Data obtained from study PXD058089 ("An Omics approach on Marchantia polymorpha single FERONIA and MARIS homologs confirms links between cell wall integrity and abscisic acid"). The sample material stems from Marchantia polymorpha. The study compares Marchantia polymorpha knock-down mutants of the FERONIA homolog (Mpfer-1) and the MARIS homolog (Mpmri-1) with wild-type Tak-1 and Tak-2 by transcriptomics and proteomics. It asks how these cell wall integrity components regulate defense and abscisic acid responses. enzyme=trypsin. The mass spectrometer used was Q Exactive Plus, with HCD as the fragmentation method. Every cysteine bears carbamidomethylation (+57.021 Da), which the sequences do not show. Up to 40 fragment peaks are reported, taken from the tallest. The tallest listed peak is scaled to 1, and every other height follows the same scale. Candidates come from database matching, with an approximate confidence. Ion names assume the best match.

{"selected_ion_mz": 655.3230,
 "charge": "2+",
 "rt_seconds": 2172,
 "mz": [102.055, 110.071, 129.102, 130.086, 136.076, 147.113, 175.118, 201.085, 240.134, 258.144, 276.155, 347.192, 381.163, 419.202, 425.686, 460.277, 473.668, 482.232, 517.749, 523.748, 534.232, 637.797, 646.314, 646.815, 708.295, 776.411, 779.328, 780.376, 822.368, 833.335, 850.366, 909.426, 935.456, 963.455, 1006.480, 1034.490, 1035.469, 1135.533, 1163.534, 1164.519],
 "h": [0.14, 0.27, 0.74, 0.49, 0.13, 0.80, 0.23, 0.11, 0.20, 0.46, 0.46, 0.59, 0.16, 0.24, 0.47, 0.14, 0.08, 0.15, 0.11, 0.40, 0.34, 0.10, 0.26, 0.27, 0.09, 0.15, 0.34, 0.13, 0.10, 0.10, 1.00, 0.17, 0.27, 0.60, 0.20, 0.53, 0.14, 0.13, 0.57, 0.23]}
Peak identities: [(147.113, "y(1)+"), (276.155, "y(2)+"), (347.192, "y(3)+"), (460.277, "y(4)+"), (776.411, "y(8)+"), (1006.480, "y(10)+"), (419.202, "b(3)+"), (534.232, "b(4)+"), (708.295, "b(6)+"), (779.328, "b(7)+"), (850.366, "b(8)+"), (425.686, "b(8)++"), (963.455, "b(9)+"), (482.232, "b(9)++"), (1034.490, "b(10)+"), (517.749, "b(10)++"), (1163.534, "b(11)+"), (129.102, "y(1)-H2O+"), (130.086, "y(1)-NH3+"), (258.144, "y(2)-H2O+"), (1135.533, "y(11)-H2O+"), (381.163, "b(7)-H2O++"), (833.335, "b(8)-NH3+"), (935.456, "a(9)+"), (646.314, "p-H2O++"), (646.815, "p-NH3++"), (201.085, "internal-AE"), (102.055, "immonium E")]
ID: RFDDSSAALAEK
Posterior probability: 0.99
Mods: none
Formula: C55H88N16O21
Calculated monoisotopic mass: 1308.6310 Da
Bond coverage: 9 of 11
Order not shown by the fragments: R1-F2